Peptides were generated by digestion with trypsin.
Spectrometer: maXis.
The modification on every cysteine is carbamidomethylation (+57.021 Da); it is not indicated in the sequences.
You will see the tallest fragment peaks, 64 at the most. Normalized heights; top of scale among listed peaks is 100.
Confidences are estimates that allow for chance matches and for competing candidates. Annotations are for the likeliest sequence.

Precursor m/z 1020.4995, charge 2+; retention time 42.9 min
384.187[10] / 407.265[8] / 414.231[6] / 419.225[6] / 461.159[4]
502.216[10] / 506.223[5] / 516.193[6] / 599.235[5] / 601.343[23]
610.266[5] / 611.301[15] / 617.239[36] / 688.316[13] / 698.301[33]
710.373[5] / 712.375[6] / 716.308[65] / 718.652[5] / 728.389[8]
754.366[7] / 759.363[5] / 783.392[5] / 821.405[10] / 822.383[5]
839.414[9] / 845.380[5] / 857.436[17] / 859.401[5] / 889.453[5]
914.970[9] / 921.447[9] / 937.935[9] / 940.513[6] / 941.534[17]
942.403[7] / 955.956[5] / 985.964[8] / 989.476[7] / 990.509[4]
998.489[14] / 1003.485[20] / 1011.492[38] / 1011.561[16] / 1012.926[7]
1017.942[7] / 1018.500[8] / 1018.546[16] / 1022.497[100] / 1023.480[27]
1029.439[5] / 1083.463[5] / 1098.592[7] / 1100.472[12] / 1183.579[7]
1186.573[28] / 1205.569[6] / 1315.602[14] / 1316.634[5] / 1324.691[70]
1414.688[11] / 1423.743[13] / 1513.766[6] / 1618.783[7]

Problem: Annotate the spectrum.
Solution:
- y3 +FLK, 407.27
- y5 +GH, 601.34
- y8 +PLE, 940.51
- y9 +A, 1011.56
- y10 +S, 1098.59
- y12 +PE, 1324.69
- y13 +V, 1423.74
- y13++, 712.38
- y17++, 921.45
- b5, 502.22
- b6 +D, 617.24
- b7 +V, 716.31
- b9 +PE, 942.40
- b10 +S, 1029.44
- b11 +A, 1100.47
- b6-H2O, 599.24
- b7-H2O, 698.30
- a7, 688.32
- precursor-H2O++, 1011.49
- internal PSTDD, 516.19

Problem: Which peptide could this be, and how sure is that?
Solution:
1) TPSTDDVPESAPLEGHFLK, very strong, 99%

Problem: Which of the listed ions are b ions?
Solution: b5, b6, b7, b9, b10 and b11.

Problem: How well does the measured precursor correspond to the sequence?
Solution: Theory gives m/z 1020.4997; the error is then -0.1 ppm.

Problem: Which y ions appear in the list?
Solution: y3, y5, y8, y9, y10, y12, y13 and y17.

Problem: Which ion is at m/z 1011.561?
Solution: For m/z 1011.561, the assignment is y9: the last 9 residues (APLEGHFLK), charge 1+.